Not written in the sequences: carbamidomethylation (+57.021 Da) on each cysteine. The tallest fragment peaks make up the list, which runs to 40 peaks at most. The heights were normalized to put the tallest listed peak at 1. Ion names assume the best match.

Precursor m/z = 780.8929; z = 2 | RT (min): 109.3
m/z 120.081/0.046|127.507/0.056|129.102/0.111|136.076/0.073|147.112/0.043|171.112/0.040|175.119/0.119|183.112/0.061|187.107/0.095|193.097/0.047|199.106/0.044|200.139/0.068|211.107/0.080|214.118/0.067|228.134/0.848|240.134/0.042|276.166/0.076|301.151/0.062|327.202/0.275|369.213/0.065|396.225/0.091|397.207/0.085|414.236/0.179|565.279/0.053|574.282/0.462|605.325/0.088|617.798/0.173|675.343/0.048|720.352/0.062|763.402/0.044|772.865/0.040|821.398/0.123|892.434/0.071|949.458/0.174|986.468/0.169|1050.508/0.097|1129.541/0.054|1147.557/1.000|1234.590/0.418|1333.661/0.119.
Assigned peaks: y11 = 1147.56, b2 = 228.13, y11++ = 574.28, y12 = 1234.59, b3 = 327.20, b4 = 414.24, y9 = 949.46, y12++ = 617.80, y7 = 821.40, y13 = 1333.66, y1 = 175.12, y10 = 1050.51, internal VS = 187.11, b4-H2O = 396.23, y5 = 605.33, b4-NH3 = 397.21, b2-NH3 = 211.11, y2 = 276.17, y8 = 892.43, a2 = 200.14, internal NV = 214.12, internal NVS = 301.15, y6 = 720.35, y11-H2O = 1129.54, y11-H2O++ = 565.28, internal PT = 199.11, internal PT-CO = 171.11
Possible peptides:
1. LNVSPTGATDSLETR, probability 99%
Modified residues: none | Theoretical neutral mass: 1559.7791 Da | Bond coverage: 11 of 14 | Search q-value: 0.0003 | Measured neutral mass: 1559.771 Da | Order taken from the database: L1-N2, S11-E13

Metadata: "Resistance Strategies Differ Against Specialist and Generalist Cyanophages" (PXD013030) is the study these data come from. Protein digestion was performed with trypsin. Instrument: Q Exactive, HCD.